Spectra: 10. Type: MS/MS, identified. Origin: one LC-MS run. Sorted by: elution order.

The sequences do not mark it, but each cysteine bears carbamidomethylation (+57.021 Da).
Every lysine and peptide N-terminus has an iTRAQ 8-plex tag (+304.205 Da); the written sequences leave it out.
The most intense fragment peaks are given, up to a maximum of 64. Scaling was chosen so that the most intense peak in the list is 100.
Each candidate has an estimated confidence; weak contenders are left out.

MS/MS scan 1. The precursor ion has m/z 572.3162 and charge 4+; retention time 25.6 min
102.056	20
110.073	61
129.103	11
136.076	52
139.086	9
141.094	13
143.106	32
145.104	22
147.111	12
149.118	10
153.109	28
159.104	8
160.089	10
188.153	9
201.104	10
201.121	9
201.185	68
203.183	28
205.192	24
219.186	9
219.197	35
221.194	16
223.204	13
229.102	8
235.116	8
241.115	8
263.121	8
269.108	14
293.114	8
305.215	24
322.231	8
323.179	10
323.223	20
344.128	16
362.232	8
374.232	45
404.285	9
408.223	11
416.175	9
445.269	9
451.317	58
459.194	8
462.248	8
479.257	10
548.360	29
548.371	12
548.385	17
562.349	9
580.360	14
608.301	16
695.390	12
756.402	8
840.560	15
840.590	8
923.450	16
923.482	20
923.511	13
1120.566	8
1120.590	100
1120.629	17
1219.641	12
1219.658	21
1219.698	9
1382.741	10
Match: DRTQSLDVYELNPK
Posterior probability: 90%
Matched peaks:
102.06: immonium E
136.08: immonium Y
305.22: intact tag
451.32: y1
548.37: y2
1120.59: b7
1219.66: b8

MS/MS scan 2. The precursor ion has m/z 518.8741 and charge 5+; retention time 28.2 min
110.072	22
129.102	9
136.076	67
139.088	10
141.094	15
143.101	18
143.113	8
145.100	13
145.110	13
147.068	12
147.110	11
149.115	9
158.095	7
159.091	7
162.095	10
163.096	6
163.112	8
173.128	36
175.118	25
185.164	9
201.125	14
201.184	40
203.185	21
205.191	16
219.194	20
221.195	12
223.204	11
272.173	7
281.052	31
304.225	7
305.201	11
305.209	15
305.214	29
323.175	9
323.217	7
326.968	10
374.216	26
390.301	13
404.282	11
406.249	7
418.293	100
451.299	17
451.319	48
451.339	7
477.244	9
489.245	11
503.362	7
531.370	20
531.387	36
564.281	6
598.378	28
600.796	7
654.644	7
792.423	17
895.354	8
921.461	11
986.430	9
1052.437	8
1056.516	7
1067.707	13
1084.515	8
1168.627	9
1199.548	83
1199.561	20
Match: ILVSLATGNREEGGEDRDQAR
Posterior probability: 90%
Matched peaks:
158.10: y1-NH3
175.12: y1
305.21: intact tag
323.18: y5++
374.22: y3
390.30: a1
418.29: b1
489.25: y4
531.39: b2
986.43: y9-NH3

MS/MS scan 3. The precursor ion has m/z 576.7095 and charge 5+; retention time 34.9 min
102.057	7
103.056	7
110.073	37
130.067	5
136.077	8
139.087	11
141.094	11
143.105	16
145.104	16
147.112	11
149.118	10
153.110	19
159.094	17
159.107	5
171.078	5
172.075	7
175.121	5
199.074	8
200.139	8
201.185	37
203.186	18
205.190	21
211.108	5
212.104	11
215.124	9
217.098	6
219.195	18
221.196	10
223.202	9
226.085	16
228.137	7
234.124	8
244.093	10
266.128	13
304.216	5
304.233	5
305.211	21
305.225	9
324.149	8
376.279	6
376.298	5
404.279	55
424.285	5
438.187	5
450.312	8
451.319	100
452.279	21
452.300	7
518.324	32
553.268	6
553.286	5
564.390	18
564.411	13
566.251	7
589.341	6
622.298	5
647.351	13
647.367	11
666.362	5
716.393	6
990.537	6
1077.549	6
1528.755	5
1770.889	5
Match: VNESTQNWHQLENIGNFIK
Posterior probability: 90%
Matched peaks:
110.07: immonium H
159.09: immonium W
305.21: intact tag
376.28: a1
404.28: b1
438.19: int. NWH
451.32: y1
518.32: b2
564.41: y2
566.25: int. QNWH
647.37: b3
716.39: b4-H2O
1077.55: b7
1528.76: b10
1770.89: b12

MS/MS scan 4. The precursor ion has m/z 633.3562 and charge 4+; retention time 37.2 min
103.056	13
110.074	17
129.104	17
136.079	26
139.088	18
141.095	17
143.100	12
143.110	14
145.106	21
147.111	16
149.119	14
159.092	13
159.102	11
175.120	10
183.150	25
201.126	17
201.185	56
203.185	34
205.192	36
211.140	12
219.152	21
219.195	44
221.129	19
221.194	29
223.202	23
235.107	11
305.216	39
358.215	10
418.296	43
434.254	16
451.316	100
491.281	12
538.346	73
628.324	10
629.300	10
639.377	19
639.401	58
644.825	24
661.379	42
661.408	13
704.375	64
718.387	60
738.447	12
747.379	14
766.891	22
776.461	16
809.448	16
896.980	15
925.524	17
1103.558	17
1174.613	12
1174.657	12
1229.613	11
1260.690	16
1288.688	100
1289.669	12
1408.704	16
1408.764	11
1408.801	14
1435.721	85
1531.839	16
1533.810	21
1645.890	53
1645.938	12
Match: LQDLRDENFPLFVTSK
Posterior probability: 99%
Matched peaks:
418.30: b1
451.32: y1
538.35: y2
639.40: y3
661.38: b3
718.39: b9++
766.89: b10++
896.98: b12++
1174.66: b7
1260.69: a8
1288.69: b8
1435.72: b9
1645.89: b11

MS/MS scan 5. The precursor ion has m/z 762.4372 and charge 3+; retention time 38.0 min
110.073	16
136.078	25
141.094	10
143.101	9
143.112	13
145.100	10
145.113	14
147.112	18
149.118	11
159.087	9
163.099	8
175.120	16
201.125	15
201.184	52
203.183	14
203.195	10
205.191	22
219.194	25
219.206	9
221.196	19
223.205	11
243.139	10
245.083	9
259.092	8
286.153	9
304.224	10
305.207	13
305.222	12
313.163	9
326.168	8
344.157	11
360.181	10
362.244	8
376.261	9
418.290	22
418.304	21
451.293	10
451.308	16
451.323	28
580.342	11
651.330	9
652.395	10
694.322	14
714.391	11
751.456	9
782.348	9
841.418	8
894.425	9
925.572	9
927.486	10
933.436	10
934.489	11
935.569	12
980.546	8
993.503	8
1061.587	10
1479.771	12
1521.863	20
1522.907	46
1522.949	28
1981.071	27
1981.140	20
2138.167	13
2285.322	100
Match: IGYLNDRVDELLEK
Posterior probability: 90%
Matched peaks:
136.08: immonium Y
418.29: b1
451.32: y1
751.46: b4
934.49: y13++
935.57: y5
980.55: b6
1479.77: b10

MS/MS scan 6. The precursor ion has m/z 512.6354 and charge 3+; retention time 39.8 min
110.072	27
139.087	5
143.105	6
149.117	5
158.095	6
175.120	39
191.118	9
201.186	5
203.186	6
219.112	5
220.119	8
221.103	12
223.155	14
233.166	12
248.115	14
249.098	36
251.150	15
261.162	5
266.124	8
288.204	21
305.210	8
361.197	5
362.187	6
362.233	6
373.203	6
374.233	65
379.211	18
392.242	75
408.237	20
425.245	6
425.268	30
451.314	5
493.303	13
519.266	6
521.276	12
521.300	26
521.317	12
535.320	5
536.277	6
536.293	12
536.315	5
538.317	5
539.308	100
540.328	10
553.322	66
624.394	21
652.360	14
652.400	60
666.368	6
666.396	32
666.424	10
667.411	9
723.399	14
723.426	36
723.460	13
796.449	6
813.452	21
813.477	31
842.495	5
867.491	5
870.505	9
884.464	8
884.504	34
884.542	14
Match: SFLAFIQHLR
Posterior probability: 99%
Matched peaks:
110.07: immonium H
158.10: y1-NH3
175.12: y1
191.12: int. AF-CO
219.11: int. AF
223.16: int. HL-CO
233.17: int. FL-CO
251.15: int. HL
261.16: int. FL
266.12: int. QH
288.20: y2
379.21: int. IQH
392.24: b1
408.24: y3-NH3
425.27: y3
521.30: b2-H2O
536.29: y4-NH3
539.31: b2
553.32: y4
624.39: a3
652.40: b3
666.40: y5
723.43: b4
796.45: y6-NH3
813.48: y6
867.49: y7-NH3
870.51: b5
884.50: y7

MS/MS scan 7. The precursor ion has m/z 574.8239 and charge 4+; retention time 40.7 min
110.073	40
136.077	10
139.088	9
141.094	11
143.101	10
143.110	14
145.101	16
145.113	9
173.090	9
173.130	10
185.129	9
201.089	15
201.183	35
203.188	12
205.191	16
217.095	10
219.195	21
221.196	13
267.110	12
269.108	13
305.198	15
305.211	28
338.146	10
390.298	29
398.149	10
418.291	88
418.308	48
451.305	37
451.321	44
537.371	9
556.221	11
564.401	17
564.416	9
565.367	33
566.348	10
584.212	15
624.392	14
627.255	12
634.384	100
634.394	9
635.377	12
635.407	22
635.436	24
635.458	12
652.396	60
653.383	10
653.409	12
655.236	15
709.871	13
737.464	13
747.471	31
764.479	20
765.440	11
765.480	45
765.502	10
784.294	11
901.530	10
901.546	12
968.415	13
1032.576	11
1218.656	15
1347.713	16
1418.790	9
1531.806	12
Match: IFSIIAEGEMHEAIK
Posterior probability: 99%
Matched peaks:
110.07: immonium H
173.09: int. AE-CO
185.13: int. IA
201.09: int. AE
267.11: int. HE
269.11: int. MH
305.21: intact tag
338.15: int. HEA
390.30: a1
398.15: int. EMH
418.29: b1
451.32: y1
537.37: a2
564.40: y2
565.37: b2
624.39: a3
634.38: b3-H2O
635.44: y3
652.40: b3
709.87: y10++
747.47: b4-H2O
764.48: y4
765.48: b4
901.55: y5
1032.58: y6
1218.66: y8
1347.71: y9
1531.81: y11

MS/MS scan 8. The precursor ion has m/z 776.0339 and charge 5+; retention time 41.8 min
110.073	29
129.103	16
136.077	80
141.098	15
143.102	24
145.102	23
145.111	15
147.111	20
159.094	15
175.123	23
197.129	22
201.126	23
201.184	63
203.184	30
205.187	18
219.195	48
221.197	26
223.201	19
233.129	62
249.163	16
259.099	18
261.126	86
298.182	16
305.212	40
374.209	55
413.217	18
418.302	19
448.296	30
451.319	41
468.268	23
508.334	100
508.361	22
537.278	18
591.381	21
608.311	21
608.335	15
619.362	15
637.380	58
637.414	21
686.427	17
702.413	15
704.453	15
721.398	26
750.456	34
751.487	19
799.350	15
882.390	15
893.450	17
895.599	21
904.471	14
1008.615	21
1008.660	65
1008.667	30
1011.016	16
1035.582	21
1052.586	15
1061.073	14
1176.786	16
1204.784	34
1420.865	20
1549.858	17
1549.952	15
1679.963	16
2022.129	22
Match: TGKIPVTDEEQTNVPYIYAIGDILEGK
Posterior probability: 90%
Matched peaks:
136.08: immonium Y
305.21: intact tag
374.21: int. PYI
448.30: b3++
451.32: y1
508.33: y2
608.31: int. PYIYA
619.36: y3-H2O
637.38: y3
702.41: b8-NH3++
750.46: y4
895.60: b3
1008.67: b4
1035.58: y7
1052.59: b14-NH3++
1061.07: b14++
1176.79: a6
1204.78: b6
1420.87: b8
2022.13: b13

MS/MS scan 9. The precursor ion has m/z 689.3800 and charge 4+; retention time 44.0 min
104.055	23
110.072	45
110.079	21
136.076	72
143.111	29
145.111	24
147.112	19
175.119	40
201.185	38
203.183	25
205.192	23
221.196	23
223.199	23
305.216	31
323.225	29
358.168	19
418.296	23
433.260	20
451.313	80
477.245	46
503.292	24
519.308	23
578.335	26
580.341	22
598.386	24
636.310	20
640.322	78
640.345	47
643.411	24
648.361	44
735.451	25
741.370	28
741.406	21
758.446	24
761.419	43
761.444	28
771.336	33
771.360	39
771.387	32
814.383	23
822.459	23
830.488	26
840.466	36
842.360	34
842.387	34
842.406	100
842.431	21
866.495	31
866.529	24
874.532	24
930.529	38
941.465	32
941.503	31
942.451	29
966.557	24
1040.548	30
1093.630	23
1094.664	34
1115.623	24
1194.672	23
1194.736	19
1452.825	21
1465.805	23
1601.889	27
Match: GDYMAVVLAAAGHTQVLIHQLSR
Posterior probability: 99%
Matched peaks:
104.06: immonium M
110.07: immonium H
136.08: immonium Y
175.12: y1
503.29: y4
640.32: b3
640.35: y5
771.36: b4
842.41: b5
866.53: y7
941.47: b6
1040.55: b7
1093.63: y9
1194.67: y10
1601.89: y15

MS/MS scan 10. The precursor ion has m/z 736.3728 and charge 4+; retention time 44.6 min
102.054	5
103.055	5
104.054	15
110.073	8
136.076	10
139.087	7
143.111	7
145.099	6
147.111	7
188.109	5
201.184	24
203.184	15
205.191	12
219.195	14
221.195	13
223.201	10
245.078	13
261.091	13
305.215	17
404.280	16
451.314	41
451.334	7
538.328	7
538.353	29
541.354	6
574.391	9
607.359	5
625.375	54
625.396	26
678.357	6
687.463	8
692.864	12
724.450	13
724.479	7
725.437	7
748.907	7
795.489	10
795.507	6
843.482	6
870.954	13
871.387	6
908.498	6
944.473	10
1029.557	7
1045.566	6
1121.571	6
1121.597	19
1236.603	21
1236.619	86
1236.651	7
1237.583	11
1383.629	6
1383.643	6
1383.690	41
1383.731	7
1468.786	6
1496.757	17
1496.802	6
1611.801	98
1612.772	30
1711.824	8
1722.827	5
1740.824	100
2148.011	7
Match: VRGPEYDDFLDEFMEAVSSK
Posterior probability: 99%
Matched peaks:
102.05: immonium E
104.05: immonium M
136.08: immonium Y
245.08: int. DE
261.09: int. ME
305.22: intact tag
404.28: b1
451.31: y1
538.35: y2
625.38: y3
724.45: y4
795.49: y5
843.48: b5
944.47: b13++
1121.60: b7
1236.62: b8
1237.58: b19-H2O++
1383.69: b9
1496.76: b10
1611.80: b11
1722.83: b12-H2O
1740.82: b12
2148.01: b15

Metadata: The sample was prepared from Felis catus. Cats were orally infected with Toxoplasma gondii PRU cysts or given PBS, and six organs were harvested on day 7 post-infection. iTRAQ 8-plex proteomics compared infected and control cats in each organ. Sample details: time: 7 days post-infection. Proteolytic enzyme: trypsin. Recorded on TripleTOF 5600.